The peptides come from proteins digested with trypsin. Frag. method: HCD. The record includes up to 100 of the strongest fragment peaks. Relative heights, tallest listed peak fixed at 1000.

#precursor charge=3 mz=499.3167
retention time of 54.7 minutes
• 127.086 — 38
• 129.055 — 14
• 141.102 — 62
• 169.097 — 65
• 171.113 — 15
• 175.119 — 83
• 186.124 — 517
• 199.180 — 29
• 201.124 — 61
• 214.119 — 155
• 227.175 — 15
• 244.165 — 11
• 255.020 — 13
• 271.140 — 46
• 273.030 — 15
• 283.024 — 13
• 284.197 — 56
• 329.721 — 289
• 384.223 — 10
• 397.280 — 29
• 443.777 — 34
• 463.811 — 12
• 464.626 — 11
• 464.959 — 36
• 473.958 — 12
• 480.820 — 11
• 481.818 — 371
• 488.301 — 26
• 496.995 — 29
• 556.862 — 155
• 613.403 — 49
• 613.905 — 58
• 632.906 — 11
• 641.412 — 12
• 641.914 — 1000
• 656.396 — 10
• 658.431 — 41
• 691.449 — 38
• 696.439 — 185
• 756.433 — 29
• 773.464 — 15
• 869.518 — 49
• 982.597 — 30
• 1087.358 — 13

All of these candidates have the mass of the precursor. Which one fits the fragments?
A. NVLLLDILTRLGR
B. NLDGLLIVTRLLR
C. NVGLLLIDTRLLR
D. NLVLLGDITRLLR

Result: C, NVGLLLIDTRLLR. How many b and y ions match? 5 for A, 4 for B, 12 for C and 5 for D.

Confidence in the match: 0.99
Marked peaks: 641.914 is y11++ | 186.124 is a2+ | 329.721 is y5++ | 556.862 is y9++ | 214.119 is b2+ | 175.119 is y1+ | 613.905 is y10++ iso1 | 284.197 is int GLL | 869.518 is y7-NH3+ | 613.403 is y10++ | 271.140 is b3+ | 658.431 is y5+ | 691.449 is y12++ | 443.777 is y7++ | 982.597 is y8-NH3+ | 397.280 is int GLLL | 756.433 is y6-NH3+ | 199.180 is int LL-CO | 171.113 is int GL | 227.175 is int LL | 773.464 is y6+ | 641.412 is y5-NH3+ | 632.906 is y11-H2O++ | 384.223 is b4+